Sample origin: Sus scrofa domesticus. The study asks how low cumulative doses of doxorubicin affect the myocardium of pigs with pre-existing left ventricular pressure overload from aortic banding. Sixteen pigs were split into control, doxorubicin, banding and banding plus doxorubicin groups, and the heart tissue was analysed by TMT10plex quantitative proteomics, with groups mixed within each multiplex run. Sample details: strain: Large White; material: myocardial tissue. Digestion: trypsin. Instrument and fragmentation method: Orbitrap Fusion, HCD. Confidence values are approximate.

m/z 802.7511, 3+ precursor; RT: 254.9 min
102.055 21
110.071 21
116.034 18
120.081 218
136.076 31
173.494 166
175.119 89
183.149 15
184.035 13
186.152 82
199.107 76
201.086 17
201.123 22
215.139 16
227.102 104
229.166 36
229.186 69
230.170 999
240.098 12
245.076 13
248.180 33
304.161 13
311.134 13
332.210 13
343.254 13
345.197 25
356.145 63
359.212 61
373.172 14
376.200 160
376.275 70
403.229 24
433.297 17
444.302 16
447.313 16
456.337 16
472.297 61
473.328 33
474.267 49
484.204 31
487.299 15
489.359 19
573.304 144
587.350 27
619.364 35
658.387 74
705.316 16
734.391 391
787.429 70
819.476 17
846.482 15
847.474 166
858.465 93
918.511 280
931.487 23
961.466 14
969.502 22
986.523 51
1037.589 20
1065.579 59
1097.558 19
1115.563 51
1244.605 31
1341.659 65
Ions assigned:
175.12,y_1
304.16,y_2
403.23,y_3
474.27,y_4
587.35,y_5
658.39,y_6
787.43,y_7
858.47,y_8
986.52,y_9
1115.56,y_10
1244.61,y_11
1341.66,y_12
359.21,b_1
472.30,b_2
619.36,b_3
734.39,b_4
847.47,b_5
918.51,b_6
1065.58,b_7
969.50,y_9-NH3
1097.56,y_10-H2O
444.30,a_2
819.48,a_5
1037.59,a_7
199.11,internal PE-CO
201.09,internal AE
227.10,internal PE
356.15,internal PEE
484.20,internal PEEQ
102.06,E immonium
120.08,F immonium
230.17,intact tag
Top hit: (+229.16)-EIFDIAFPEEQAEALAVER
Est. probability: 99%
Also possible: none in contention
Molecular formula: C106[13C]4H169N24[15N]O35
Precursor error: -0.1 ppm
Share of listed intensity explained: 74%
Backbone bonds with an ion: 18 of 18
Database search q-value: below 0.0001
From protein: Lon protease homolog, mitochondrial (LONP1, A0A8D1J7Z7)
Species: Sus scrofa
Residues whose order the peaks leave open: none